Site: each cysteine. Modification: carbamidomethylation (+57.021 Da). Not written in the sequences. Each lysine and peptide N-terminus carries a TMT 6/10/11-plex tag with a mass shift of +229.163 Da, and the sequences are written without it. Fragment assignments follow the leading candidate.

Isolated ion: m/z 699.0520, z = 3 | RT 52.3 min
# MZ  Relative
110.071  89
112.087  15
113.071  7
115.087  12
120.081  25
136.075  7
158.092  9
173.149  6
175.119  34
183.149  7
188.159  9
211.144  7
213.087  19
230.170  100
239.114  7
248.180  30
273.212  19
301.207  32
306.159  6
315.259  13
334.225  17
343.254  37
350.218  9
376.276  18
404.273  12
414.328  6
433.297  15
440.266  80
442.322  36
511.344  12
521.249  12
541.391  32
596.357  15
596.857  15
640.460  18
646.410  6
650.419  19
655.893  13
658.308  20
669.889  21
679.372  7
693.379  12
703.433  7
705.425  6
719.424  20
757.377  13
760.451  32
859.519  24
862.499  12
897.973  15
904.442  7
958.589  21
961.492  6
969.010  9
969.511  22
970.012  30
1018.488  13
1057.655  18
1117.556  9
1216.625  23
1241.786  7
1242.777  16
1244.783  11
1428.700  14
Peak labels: imm H (110.07); imm R-NH3 (112.09); imm F (120.08); y1-NH3 (158.09); y1 (175.12); internal-PI-CO (183.15); internal-PI (211.14); internal-PD (213.09); whole tag (230.17); internal-HT (239.11); a1 (273.21); b1 (301.21); y2 (306.16); b4++ (334.23); b6++ (440.27); b3 (511.34); y4 (521.25); b9++ (596.36); b9++ isotope (596.86); b4-NH3 (650.42); y5 (658.31); b10++ (669.89); prec-NH3+++ (693.38); b11++ (719.42); y6 (757.38); b6-NH3 (862.50); y15++ (897.97); y7 (904.44); y8 (1018.49); y9 (1117.56); y10 (1216.63); y12 (1428.70)
Peptide call: APIRPDVVNFVHTNMR [confident, 99%]
Calculated mass: 2094.1360 Da; Precursor error: -0.8 ppm; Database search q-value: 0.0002; Stretches of unproven order: P2-I3, P5-D6, T13-N14

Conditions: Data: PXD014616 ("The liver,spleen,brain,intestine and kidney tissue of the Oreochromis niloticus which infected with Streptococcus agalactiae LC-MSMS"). Taxonomy: Oreochromis niloticus niloticus. Proteolysis: trypsin. The instrument in this experiment was Q Exactive; ions were fragmented by HCD.